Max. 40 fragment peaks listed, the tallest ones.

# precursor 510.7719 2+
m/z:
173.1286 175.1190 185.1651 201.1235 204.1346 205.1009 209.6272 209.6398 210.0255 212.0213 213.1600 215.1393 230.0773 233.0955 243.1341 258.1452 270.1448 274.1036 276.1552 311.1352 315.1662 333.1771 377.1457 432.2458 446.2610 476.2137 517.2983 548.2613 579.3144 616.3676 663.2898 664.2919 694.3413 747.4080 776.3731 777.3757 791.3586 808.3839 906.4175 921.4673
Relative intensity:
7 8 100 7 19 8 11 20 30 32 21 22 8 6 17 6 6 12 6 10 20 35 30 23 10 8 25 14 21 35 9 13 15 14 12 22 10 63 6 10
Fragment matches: 185.1651 a2 | 808.3839 y6 | 333.1771 y2 | 377.1457 int. NDF | 432.2458 y3 | 579.3144 y4 | 213.1600 b2 | 315.1662 y2-H2O | 204.1346 y1 | 694.3413 y5 | 921.4673 y7 | 791.3586 y6-NH3 | 230.0773 int. ND | 476.2137 int. NDFV
Interpretation: VINDFVEK(+57.02)
Posterior probability: 65%
Close rivals: VINDFVE(+57.02)K 10%
Observed mass: 1019.529 Da

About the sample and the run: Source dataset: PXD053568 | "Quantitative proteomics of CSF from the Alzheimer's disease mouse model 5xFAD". The sample was sourced from Mus musculus. Sample details: material: cerebrospinal fluid. The sample was digested using trypsin. MS instrument: Q Exactive HF | fragmentation: HCD.